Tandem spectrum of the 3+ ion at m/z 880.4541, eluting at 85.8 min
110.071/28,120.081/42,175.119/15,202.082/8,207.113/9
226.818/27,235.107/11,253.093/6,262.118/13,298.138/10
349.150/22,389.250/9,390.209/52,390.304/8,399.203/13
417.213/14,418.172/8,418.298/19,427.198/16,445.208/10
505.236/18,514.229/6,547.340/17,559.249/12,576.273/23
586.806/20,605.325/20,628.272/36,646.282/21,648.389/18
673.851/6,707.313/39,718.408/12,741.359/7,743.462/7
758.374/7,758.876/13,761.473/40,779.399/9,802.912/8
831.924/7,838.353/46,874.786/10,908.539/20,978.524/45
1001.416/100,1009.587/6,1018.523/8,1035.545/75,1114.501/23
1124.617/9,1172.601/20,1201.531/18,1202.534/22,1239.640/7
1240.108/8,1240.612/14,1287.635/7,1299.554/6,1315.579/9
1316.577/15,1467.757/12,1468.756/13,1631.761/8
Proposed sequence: [+304.2071]-IETLFTN[+0.9840]DLDHGPYISETLR
Confidence: 0.99
Other contenders: none
Modifications: a TMTpro tag on the N-terminus and deamidation on N7; Theoretical neutral mass: 2638.3451 Da; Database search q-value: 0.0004; Neutral mass: 2638.340 Da
Annotated peaks: {"immonium H": 110.071, "immonium F": 120.081, "y1+": 175.119, "int DH": 253.093, "y3+": 389.250, "a1+": 390.304, "b1+": 418.298, "b2+": 547.340, "y10++": 586.806, "y5+": 605.325, "b3+": 648.389, "y6+": 718.408, "y19+++": 741.359, "b4-H2O+": 743.462, "y13++": 758.374, "y13++ isotope": 758.876, "b4+": 761.473, "b11++": 802.912, "precursor-NH3+++": 874.786, "b5+": 908.539, "y8+": 978.524, "b6+": 1009.587, "y9-NH3+": 1018.523, "y9+": 1035.545, "b7+": 1124.617, "y10+": 1172.601, "b8+": 1239.640, "y11+": 1287.635, "b10+": 1467.757, "b10+ isotope": 1468.756}

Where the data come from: Digested with trypsin. Mass spectrometer used: Orbitrap Fusion Lumos.